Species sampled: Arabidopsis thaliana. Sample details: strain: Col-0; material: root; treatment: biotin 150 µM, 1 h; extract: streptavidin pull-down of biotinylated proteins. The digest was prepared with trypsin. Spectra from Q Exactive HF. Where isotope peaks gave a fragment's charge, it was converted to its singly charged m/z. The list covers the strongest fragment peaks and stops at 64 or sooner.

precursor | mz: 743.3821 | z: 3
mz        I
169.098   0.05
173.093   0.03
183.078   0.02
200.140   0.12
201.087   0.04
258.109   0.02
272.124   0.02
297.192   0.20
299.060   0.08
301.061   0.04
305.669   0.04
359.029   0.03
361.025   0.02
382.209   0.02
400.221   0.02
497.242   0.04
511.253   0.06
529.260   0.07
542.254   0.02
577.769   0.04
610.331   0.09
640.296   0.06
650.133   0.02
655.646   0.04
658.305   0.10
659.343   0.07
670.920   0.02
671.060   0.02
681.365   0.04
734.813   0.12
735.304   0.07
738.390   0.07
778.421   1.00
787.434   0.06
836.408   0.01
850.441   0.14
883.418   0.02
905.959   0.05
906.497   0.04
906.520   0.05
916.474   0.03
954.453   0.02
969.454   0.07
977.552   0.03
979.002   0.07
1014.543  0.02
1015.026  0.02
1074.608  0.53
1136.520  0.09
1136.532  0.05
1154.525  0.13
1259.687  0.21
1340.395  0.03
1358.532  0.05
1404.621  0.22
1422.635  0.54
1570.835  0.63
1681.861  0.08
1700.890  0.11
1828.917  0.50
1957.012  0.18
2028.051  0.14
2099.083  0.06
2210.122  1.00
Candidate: EAAKEEPVDNAPAKPAPSGPPR [almost certain, 99%]
Theoretical neutral mass: 2227.1233 Da
Mass error: +0.5 ppm
Share of listed intensity explained: 63%
Bonds covered: 14 of 21
Neutral mass: 2227.124 Da
Order not shown by the fragments: P7-D9, P17-R22
Ion assignments:
169.098	internal AP
173.093	a2
183.078	b2-H2O
200.140	internal AK
201.087	b2
272.124	b3
297.192	internal PAK
305.669	y6^2+
382.209	b4-H2O
400.221	b4
511.253	b5-H2O
529.260	b5
542.254	b10^2+
577.769	b11^2+
610.331	y6
640.296	b6-H2O
658.305	b6
681.365	y7
778.421	y8
836.408	b8-H2O
850.441	y17^2+
905.959	y18-H2O^2+
906.520	y9
969.454	b9
977.552	y10
1074.608	y11
1136.520	b11-H2O
1154.525	b11
1259.687	y13
1570.835	y16
1681.861	y17-H2O
1828.917	y18
1957.012	y19
2028.051	y20
2099.083	y21